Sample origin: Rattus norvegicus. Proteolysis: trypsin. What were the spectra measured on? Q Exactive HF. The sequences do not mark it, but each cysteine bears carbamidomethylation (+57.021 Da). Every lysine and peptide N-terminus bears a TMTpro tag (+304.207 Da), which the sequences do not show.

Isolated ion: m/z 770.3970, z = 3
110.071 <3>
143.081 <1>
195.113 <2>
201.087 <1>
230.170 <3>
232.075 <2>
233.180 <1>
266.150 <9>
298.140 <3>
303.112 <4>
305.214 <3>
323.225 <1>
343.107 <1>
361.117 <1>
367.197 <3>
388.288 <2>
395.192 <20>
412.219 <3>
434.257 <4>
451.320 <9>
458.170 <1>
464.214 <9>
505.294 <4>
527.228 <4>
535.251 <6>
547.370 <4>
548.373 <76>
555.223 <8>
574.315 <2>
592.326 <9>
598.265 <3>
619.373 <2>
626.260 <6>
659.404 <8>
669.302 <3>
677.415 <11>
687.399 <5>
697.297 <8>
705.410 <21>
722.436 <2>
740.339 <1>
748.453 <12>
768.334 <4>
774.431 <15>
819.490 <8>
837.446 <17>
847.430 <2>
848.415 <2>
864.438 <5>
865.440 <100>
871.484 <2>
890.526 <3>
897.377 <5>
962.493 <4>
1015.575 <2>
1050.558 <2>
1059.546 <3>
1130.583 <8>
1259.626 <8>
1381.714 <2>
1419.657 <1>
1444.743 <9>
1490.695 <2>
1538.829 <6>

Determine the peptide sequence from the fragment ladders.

The precursor has m/z 770.3970 and charge 3+, which gives a neutral mass of 2308.169 Da.

y series, read from the C-terminus, starting from water plus a proton (19.018):
y1 451.320: +432.302 = K(+304.21)
y2 548.373: +97.053 = P
y3 677.415: +129.042 = E
y4 748.453: +71.038 = A
y5 819.490: +71.037 = A
y6 890.526: +71.036 = A
y7 1050.558: +160.032 = C(+57.02)
y? 1444.743: +394.185 = residues not identified by this step
Delta mass, final y ion to intact peptide (MH+): 864.43 = residues not identified by this step

b ladder from the N-terminus, baseline proton = 1.007:
b1 434.257: +433.250 = E with the terminal +304.21
b2 505.294: +71.037 = A
b3 592.326: +87.032 = S
b4 705.410: +113.084 = L/I
b5 865.440: +160.030 = C(+57.02)
b6 962.493: +97.053 = P
b7 1059.546: +97.053 = P
b8 1130.583: +71.037 = A
b9 1259.626: +129.043 = E
b10 1419.657: +160.031 = C(+57.02)
b11 1490.695: +71.038 = A

This spectrum was matched to EASLCPPAECAAAEPK, which has a computed mass of 2308.169 Da. The mass differences alone cannot distinguish L from I.

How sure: 99%
Marked peaks:
ion	m/z
internal AA	143.081
internal PP	195.113
internal AE	201.087
internal CA	232.075
internal PPA	266.150
internal PAE	298.140
internal CAA	303.112
intact tag	305.214
internal AEC-H2O	343.107
internal AEC	361.117
internal PPAE	395.192
b1	434.257
y1	451.320
internal PAEC	458.170
b2	505.294
y2	548.373
internal PPAEC	555.223
b3-H2O	574.315
b3	592.326
internal PPAECA	626.260
y3-H2O	659.404
y3	677.415
b4-H2O	687.399
b4	705.410
y4	748.453
y5	819.490
a5	837.446
b5-H2O	847.430
b5	865.440
y6	890.526
b6	962.493
y7	1050.558
b7	1059.546
b8	1130.583
b9	1259.626
b10	1419.657
y11	1444.743
b11	1490.695